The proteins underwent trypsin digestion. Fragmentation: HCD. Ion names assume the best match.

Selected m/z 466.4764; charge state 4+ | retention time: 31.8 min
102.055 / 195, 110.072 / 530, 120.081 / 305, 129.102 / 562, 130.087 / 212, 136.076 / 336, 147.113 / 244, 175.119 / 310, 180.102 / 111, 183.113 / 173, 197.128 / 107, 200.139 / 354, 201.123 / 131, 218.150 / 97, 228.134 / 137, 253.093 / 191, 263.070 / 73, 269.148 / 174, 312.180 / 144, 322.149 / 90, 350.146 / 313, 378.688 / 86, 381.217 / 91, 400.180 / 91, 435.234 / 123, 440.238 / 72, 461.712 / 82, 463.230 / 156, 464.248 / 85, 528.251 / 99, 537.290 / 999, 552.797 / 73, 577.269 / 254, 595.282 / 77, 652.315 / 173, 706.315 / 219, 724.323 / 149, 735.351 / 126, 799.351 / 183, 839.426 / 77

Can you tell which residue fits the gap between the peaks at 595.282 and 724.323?
Gap of 129.041 observed, consistent with residue mass 129.043 for glutamate (E).

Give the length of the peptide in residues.
The peptide has 15 residues.

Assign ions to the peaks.
y1 175.12 | y2 312.18 | y3 440.24 | y4 537.29 | y4 2+ 269.15 | y5 652.32 | y6 799.35 | y6 2+ 400.18 | b5 595.28 | b6 724.32 | y6-CH4SO 735.35 | b3-H2O 350.15 | b4-H2O 463.23 | b5-H2O 577.27 | b6-H2O 706.32 | a1 102.06 | int LN-CO 200.14 | int LN 228.13 | int M(ox)D 263.07 | Imm-H 110.07

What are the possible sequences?
ETHLNELNIM(ox)DPQHR, probability 99%

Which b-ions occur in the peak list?
b5 and b6.

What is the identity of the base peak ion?
That peak, m/z 537.290, is y4: the last 4 residues (PQHR), charge 1+.